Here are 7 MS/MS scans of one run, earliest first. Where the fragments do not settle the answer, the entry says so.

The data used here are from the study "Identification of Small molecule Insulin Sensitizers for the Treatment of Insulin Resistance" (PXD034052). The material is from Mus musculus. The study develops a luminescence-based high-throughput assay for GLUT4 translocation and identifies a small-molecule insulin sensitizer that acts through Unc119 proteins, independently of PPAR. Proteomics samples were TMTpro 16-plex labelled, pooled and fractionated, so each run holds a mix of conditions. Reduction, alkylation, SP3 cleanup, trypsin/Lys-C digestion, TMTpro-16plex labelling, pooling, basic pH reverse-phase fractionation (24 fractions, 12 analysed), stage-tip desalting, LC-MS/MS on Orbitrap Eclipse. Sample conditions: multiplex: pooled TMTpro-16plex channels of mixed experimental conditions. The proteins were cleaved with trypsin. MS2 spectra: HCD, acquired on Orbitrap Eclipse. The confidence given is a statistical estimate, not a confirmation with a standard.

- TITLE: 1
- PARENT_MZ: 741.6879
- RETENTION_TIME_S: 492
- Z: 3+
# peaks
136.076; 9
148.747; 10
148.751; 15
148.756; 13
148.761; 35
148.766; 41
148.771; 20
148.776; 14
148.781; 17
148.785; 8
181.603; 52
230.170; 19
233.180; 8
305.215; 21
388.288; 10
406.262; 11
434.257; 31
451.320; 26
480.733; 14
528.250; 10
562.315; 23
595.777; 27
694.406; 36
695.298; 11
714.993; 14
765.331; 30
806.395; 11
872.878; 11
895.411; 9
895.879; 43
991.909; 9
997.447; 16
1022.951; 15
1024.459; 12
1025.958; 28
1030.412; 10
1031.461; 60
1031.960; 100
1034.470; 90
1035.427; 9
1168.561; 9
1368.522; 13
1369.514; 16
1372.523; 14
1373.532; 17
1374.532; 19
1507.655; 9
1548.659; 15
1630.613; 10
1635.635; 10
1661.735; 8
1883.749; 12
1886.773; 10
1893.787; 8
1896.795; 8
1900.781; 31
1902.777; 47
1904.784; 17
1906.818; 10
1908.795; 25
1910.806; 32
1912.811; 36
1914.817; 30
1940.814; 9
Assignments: 305.215 [tag ion] | 406.262 [a1] | 434.257 [b1] | 451.320 [y1] | 480.733 [y6++] | 562.315 [b2] | 595.777 [y8++] | 694.406 [y4] | 895.411 [y13++] | 1548.659 [y11] | 1661.735 [y12]
Peptide matches:
* (+304.21)-EQINEDTEEDGGEK(+304.21) with a sodium ion in place of a proton (+21.982 Da) (unlocalised) (prob. 40%)

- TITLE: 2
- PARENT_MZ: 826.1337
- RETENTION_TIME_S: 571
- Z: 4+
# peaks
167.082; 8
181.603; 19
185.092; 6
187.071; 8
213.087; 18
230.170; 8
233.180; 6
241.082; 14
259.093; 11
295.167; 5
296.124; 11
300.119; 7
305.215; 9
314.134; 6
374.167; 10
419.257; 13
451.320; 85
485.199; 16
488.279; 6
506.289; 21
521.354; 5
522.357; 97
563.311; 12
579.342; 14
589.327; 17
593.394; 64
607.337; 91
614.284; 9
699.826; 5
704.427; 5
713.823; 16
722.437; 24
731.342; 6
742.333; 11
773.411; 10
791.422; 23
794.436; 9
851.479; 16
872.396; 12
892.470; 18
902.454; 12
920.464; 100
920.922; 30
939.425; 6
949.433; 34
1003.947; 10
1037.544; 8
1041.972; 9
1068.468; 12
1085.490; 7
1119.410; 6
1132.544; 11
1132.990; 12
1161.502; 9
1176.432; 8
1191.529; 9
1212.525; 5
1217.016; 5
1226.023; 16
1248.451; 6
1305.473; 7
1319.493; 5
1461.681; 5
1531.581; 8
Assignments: 167.082 [internal PS-H2O] | 185.092 [internal PS] | 187.071 [internal EG] | 213.087 [internal PD] | 241.082 [internal EE-H2O] | 259.093 [internal EE] | 296.124 [internal PSE-H2O] | 300.119 [internal PDS] | 305.215 [tag ion] | 314.134 [internal PSE] | 419.257 [b1] | 451.320 [y1] | 485.199 [internal PDSGQ] | 488.279 [b2-H2O] | 506.289 [b2] | 522.357 [y2] | 579.342 [a3] | 589.327 [b3-H2O] | 593.394 [y3] | 607.337 [b3] | 704.427 [y4-H2O] | 722.437 [y4] | 773.411 [b5-H2O] | 791.422 [b5] | 851.479 [y5] | 872.396 [y13++] | 892.470 [a6] | 902.454 [b6-H2O] | 920.464 [b6] | 920.922 [y14++] | 949.433 [y15++] | 1037.544 [y7] | 1041.972 [y17++] | 1085.490 [y18++] | 1132.544 [b8] | 1191.529 [y20++] | 1461.681 [b12]
Peptide matches:
* (+304.21)-NSTPSEPDSGQGPPAEEEEGEEEAAK(+304.21) + a sodium ion in place of a proton (+21.982 Da) (site open) (prob. 90%)

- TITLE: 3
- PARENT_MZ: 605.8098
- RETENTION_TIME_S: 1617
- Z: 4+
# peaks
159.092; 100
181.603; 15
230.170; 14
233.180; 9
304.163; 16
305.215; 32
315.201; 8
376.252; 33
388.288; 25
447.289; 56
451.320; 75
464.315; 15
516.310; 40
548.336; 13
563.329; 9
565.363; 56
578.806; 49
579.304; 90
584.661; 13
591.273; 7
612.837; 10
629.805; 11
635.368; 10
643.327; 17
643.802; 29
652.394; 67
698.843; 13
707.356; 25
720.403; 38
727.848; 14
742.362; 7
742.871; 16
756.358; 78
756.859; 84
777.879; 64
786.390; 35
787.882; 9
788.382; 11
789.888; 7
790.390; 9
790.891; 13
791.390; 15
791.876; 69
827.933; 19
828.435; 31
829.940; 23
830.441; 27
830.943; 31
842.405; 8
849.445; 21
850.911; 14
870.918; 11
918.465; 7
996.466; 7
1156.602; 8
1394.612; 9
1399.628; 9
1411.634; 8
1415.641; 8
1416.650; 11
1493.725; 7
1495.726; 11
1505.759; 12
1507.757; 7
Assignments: no assignments
Peptide matches: none found

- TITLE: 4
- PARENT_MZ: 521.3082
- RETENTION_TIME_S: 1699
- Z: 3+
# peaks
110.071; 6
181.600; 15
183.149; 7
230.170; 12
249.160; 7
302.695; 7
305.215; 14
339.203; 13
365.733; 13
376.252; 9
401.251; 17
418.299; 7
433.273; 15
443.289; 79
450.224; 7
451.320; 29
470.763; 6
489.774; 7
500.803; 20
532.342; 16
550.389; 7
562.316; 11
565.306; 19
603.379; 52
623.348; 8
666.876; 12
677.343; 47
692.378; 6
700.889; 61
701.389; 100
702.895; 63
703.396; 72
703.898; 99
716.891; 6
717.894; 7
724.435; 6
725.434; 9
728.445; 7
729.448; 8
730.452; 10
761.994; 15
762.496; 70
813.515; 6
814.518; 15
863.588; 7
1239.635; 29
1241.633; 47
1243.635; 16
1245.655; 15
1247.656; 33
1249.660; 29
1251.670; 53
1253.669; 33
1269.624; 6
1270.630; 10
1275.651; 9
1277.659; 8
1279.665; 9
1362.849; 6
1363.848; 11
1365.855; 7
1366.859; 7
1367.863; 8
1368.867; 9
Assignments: 305.215 [tag ion] | 376.252 [b1] | 433.273 [b2] | 451.320 [y1] | 500.803 [y6++] | 550.389 [y2] | 562.316 [b3] | 863.588 [y5]
Peptide matches:
* (+304.21)-AGEDLSIVK(+304.21) with a sodium ion in place of a proton (+21.982 Da) (unlocalised) (prob. 40%)

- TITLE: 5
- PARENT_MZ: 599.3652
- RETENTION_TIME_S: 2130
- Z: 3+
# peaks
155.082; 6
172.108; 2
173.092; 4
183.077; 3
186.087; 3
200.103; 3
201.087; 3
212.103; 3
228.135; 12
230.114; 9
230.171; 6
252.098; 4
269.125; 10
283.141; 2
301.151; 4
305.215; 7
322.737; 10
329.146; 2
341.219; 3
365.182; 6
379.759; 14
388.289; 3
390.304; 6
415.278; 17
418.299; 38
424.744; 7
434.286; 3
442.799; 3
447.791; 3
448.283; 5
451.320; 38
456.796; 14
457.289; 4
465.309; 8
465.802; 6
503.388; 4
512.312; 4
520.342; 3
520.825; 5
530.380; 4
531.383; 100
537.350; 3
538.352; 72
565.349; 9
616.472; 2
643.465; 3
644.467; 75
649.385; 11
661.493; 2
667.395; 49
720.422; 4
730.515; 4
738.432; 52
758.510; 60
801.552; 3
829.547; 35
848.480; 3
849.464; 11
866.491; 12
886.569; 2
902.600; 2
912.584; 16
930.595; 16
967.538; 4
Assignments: 155.082 [internal AT-H2O] | 172.108 [internal QA-CO] | 173.092 [internal AT] | 183.077 [internal AE-H2O] | 186.087 [internal NA] | 200.103 [internal QA] | 201.087 [internal AE] | 212.103 [internal TQ-H2O] | 228.135 [internal LN] | 230.114 [internal TQ] | 283.141 [internal ATQ-H2O] | 301.151 [internal ATQ] | 305.215 [tag ion] | 329.146 [internal QAE] | 341.219 [internal ILN] | 390.304 [a1] | 418.299 [b1] | 424.744 [y5-H2O++] | 451.320 [y1] | 503.388 [a2] | 520.342 [y2-H2O] | 531.383 [b2] | 538.352 [y2] | 616.472 [a3] | 644.467 [b3] | 649.385 [y3-H2O] | 667.395 [y3] | 720.422 [y4-H2O] | 730.515 [a4] | 738.432 [y4] | 758.510 [b4] | 801.552 [a5] | 829.547 [b5] | 848.480 [y5-H2O] | 849.464 [y5-NH3] | 866.491 [y5] | 902.600 [a6] | 912.584 [b6-H2O] | 930.595 [b6] | 967.538 [y6]
Peptide matches:
* (+304.21)-LILNATQAESK(+304.21) (prob. 99%)
Modifications: a TMTpro tag on the N-terminus and a TMTpro tag on K11
Monoisotopic mass: 1795.0700 Da

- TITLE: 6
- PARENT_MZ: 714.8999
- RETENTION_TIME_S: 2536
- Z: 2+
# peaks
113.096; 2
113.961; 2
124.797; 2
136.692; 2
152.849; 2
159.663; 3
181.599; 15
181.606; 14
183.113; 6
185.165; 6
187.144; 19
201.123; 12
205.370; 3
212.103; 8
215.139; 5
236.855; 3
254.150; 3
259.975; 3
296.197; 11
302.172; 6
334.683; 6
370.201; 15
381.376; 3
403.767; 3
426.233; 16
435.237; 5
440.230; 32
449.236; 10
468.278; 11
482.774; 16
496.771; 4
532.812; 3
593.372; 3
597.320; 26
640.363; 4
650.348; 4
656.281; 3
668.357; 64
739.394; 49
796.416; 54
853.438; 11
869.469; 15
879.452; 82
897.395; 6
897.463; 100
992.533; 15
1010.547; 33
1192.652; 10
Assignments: 187.144 [internal TL-CO] | 201.123 [y2-H2O] | 215.139 [internal TL] | 302.172 [y3-H2O] | 468.278 [b1] | 597.320 [b2] | 640.363 [a3] | 650.348 [b3-H2O] | 668.357 [b3] | 739.394 [b4] | 796.416 [b5] | 869.469 [a6] | 879.452 [b6-H2O] | 897.463 [b6] | 992.533 [b7-H2O] | 1010.547 [b7] | 1192.652 [b9-H2O]
Peptide matches:
* (+304.21)-YEAAGTLVTLS (prob. 99%)
Modifications: a TMTpro tag on the N-terminus
Monoisotopic mass: 1427.7833 Da

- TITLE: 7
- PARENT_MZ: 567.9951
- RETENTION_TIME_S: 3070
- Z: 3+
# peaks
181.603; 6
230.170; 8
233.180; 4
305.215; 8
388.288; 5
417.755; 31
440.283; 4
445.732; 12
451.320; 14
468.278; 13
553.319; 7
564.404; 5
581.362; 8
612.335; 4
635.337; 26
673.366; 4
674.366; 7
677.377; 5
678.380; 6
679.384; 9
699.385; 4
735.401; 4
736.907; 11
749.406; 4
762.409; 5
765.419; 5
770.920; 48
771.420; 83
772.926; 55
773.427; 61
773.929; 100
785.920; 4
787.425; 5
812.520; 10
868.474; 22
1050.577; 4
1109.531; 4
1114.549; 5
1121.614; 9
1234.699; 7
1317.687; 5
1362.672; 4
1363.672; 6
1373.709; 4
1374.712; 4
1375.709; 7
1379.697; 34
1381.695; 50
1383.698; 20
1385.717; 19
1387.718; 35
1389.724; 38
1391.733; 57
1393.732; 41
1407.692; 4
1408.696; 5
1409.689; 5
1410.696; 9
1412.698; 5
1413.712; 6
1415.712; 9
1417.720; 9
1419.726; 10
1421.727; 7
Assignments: 305.215 [tag ion] | 440.283 [a1] | 451.320 [y1] | 468.278 [b1] | 564.404 [y2] | 581.362 [b2] | 812.520 [y4] | 1050.577 [y6] | 1121.614 [y7] | 1234.699 [y8]
Peptide matches:
* (+304.21)-YIATDFTLK(+304.21) + a sodium ion in place of a proton (+21.982 Da) (site open) (prob. 40%)